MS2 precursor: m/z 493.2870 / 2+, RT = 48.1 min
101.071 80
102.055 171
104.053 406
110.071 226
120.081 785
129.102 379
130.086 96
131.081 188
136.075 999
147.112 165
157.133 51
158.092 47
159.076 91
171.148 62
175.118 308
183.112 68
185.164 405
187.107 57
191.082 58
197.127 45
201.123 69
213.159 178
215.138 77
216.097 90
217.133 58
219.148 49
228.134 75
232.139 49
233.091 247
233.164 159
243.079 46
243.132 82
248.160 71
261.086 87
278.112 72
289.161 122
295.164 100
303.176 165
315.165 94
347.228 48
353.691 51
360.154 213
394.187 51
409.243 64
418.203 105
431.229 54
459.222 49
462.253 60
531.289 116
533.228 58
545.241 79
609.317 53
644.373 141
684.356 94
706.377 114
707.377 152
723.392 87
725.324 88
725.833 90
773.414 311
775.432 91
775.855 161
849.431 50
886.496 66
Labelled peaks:
m/z 175.118: y1
m/z 289.161: y2
m/z 418.203: y3
m/z 531.289: y4
m/z 644.373: y5
m/z 773.414: y6
m/z 886.496: y7
m/z 213.159: b2
m/z 158.092: y1-NH3
m/z 185.164: a2
m/z 102.055: immonium E
Proposed peptide: VLELIENR
Certainty: very high, 99%
PTMs: none | Chemical formula: C43H76N12O14 | Theoretical neutral mass: 984.5604 Da | Error: -1.0 ppm | From protein: Dolichyl-phosphate beta-glucosyltransferase (wol, Q9VLQ1) | Position in protein: 135-142 | Observed mass: 984.559 Da

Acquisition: The sample is from Drosophila melanogaster. Protein cleavage by trypsin. Acquisition details: instrument Q Exactive, fragmentation HCD.